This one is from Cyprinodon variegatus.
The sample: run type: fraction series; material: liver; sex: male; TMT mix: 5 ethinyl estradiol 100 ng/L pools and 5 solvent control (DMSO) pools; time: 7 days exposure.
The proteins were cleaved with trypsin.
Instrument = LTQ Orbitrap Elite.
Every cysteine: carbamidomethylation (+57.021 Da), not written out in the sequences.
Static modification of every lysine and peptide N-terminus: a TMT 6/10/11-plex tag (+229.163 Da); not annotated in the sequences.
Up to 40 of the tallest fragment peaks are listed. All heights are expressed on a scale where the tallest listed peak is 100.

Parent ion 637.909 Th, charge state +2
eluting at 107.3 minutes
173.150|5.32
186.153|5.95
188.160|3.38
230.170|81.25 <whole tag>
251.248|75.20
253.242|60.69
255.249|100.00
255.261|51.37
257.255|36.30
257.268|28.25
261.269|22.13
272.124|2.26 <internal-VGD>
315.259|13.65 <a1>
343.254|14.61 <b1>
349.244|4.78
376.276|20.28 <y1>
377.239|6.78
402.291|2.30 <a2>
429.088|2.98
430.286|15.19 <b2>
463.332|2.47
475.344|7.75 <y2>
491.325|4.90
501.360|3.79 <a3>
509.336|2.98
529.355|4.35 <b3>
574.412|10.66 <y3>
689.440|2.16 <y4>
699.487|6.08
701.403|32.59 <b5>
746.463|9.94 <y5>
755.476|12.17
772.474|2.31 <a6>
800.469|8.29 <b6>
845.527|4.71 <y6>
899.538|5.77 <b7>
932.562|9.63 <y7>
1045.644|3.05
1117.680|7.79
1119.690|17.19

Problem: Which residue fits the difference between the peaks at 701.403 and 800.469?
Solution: The step is 99.066; valine (V) has residue mass 99.068 and matches it.

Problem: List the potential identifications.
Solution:
1. LSVGDVVK: almost certain, 99%

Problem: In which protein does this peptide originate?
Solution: UDP-glucose ceramide glucosyltransferase-like 1 (A0A3Q2CD61), residues 573 to 580; number of other genes with the same peptide: 1.

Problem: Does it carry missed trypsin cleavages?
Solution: No missed sites.

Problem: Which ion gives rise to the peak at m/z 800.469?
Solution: For m/z 800.469, the assignment is b6: the first 6 residues (LSVGDV), charge 1+.

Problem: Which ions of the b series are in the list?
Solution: b1, b2, b3, b5, b6 and b7.